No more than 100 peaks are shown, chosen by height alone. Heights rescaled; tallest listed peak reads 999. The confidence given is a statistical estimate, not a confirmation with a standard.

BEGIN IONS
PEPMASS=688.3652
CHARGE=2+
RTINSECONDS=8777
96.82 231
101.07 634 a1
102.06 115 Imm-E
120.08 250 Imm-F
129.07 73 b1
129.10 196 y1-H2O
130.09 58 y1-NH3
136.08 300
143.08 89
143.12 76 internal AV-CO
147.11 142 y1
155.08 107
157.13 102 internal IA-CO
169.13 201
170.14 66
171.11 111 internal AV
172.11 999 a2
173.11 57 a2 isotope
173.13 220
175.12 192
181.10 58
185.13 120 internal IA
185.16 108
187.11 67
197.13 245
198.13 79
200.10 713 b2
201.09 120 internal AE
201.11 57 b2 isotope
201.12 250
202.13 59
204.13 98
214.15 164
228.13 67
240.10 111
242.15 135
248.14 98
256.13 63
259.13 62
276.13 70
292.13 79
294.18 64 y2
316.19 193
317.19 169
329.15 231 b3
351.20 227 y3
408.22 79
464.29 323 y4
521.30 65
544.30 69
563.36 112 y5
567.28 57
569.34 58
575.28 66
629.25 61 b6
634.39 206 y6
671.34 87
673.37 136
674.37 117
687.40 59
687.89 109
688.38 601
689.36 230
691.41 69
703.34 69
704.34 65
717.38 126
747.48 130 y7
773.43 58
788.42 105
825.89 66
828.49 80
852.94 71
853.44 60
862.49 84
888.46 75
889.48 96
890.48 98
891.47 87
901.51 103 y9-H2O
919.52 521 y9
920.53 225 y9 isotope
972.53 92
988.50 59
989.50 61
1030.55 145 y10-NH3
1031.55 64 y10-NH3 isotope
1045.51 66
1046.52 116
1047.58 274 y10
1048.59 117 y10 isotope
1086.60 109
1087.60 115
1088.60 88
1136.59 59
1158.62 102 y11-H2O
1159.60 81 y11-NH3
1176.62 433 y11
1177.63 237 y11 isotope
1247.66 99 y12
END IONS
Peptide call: (+57.02)-AAEQGDIAVLGFK [good, 85%]
Modifications: carbamidomethylation on the N-terminus
Error: +1.1 ppm
Share of listed intensity explained: 51%
Bonds covered: 11 of 12
Residues the ladder does not order: G5-D6

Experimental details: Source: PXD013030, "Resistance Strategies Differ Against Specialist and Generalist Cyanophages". The sample: organism: Synechococcus; treatment: cyanophage infection. The peptides result from digestion with trypsin. Instrument = Q Exactive; fragmentation = HCD.